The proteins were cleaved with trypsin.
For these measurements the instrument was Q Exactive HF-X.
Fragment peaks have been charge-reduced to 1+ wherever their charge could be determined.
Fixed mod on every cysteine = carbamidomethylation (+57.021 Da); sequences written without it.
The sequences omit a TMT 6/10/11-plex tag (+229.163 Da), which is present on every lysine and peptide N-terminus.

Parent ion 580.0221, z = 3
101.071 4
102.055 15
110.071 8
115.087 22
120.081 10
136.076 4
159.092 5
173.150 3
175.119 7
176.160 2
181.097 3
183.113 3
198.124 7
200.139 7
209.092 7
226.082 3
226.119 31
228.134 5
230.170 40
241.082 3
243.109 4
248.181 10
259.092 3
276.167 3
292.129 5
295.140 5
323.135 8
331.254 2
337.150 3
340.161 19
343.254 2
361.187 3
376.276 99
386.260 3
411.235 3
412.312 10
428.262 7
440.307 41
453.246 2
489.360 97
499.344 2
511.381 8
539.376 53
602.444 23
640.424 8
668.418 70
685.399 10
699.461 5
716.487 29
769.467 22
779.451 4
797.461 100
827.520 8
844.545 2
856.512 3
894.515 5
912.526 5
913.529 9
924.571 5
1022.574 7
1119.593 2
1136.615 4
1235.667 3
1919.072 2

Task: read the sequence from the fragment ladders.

Precursor m/z = 580.0221, charge = 3+, neutral mass = 1737.044 Da.

In the y series, reading runs from the C-terminus and begins at water plus a proton (19.018):
y1 376.276: +357.258 = K(+229.16)
y2 489.360: +113.084 = L/I
y3 602.444: +113.084 = L/I
y4 716.487: +114.043 = N
y5 844.545: +128.058 = Q
Taking the last y ion from MH+ leaves 893.51 = an unassigned stretch

We read the b series from the N-terminus, starting from a proton (1.007):
b2 440.307: +439.300 = a gap that fits L/I + P, after taking off the terminal +229.16 (order open)
b3 539.376: +99.069 = V
b4 668.418: +129.042 = E
b5 797.461: +129.043 = E
b6 894.515: +97.054 = P
b7 1022.574: +128.059 = Q
b8 1136.615: +114.041 = N
From the end of the b ladder to the whole peptide (MH+, less water): 583.43 = an unassigned stretch

What the steps support is [439.300 Da]VEEPQNLLK; they leave the rest open. L stands for leucine or isoleucine, which have the same mass.

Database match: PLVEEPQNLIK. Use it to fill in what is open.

(tmt)-PL weighs 439.300, for the gap of 439.300.
Total: 1737.044 Da calculated, 1737.044 Da from the precursor.

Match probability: 0.99
Annotated peaks: y1 +K 376.276, y2 +I 489.360, y3 +L 602.444, y4 +N 716.487, y5 +Q 844.545, b2 +PL 440.307, b3 +V 539.376, b4 +E 668.418, b5 +E 797.461, b6 +P 894.515, b7 +Q 1022.574, b8 +N 1136.615, y4-NH3 699.461, y5-NH3 827.520, y6-NH3 924.571, b5-H2O 779.451, b8-NH3 1119.593, a2 412.312, a3 511.381, a4 640.424, a5 769.467, int. PQ-CO 198.124, int. NL-CO 200.139, int. PQ 226.119, int. NL 228.134, int. EE-H2O 241.082, int. QN 243.109, int. EE 259.092, int. PQN 340.161, int. PQNL 453.246, imm Q 101.071, imm E 102.055, whole tag 230.170